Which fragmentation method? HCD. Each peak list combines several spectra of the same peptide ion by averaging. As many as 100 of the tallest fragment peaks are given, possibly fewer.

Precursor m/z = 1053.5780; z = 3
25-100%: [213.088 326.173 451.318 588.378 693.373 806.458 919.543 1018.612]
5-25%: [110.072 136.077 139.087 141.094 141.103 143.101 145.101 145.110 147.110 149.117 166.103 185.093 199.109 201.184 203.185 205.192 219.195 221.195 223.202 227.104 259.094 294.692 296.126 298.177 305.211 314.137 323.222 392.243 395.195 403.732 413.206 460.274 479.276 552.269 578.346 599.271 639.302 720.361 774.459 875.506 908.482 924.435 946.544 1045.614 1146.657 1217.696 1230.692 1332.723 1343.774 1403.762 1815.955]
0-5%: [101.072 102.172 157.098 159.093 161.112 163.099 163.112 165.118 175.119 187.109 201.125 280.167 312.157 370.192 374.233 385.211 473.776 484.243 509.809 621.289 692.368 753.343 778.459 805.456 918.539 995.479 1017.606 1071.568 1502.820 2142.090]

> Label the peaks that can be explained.
y1 +K(+304.21) (451.318), y2 +H (588.378), y2 2+ (294.692), y3 +W (774.459), y4 +T (875.506), y5 +A (946.544), y5 2+ (473.776), y6 +V (1045.614), y7 +T (1146.657), y8 +A (1217.696), y9 +D (1332.723), y10 +A (1403.762), y11 +V (1502.820), y14 +PES (1815.955), y14 2+ (908.482), b1 +(+304.21)-S (392.243), b2 +S (479.276), b3 +V (578.346), b4 +D (693.373), b5 +I (806.458), b6 +L (919.543), b7 +V (1018.612), b9 +PD (1230.692), b10 +L (1343.774), a5 (778.459), int(PD-CO) (185.093), int(SV) (187.109), int(PE-CO) (199.109), int(TV) (201.125), int(PD) (213.088), int(PE) (227.104), int(PES-H2O) (296.126), int(VPD) (312.157), int(PES) (314.137), int(PDL) (326.173), int(PESV) (413.206), int(PESVA) (484.243), int(PDLPE) (552.269), int(PESVAD) (599.271), int(PDLPES) (639.302), imm. H (110.072), imm. W (159.093), tag ion (305.211)

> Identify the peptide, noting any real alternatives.
* (+304.21)-SSVDILVPDLPESVADATVATWHK(+304.21) (0.99)

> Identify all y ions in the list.
y1, y2, y3, y4, y5, y6, y7, y8, y9, y10, y11 and y14.

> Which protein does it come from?
Dihydrolipoyllysine-residue succinyltransferase component of 2-oxoglutarate dehydrogenase complex (sucB, P0AFG6), residues 2 to 25.